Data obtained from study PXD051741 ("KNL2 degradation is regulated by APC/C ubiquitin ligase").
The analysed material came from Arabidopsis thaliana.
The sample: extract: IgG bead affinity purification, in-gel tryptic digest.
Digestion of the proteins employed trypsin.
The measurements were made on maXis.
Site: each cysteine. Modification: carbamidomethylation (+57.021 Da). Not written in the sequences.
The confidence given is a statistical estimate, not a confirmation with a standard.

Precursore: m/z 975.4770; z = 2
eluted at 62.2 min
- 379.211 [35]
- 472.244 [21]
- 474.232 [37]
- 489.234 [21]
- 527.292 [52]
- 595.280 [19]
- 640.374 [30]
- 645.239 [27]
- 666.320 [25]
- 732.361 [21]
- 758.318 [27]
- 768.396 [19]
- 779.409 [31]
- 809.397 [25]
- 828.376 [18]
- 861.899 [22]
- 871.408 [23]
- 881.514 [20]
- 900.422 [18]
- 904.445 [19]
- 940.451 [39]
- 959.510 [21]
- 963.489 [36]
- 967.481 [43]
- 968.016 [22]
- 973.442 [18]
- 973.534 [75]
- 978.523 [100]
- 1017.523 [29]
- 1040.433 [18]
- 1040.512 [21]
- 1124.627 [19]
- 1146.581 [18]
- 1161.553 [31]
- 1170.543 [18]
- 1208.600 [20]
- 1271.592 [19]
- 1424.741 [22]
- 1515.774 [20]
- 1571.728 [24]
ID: ILVFDEADHMLATDGFR (90%)
Precursor mass error: +2.1 ppm; Explained intensity: 14%; Cleavages seen: 5 of 16
Peak identities: 379.211 = y3, 779.409 = y7, 666.320 = y6, 1571.728 = b14, 1040.512 = b9, 595.280 = y5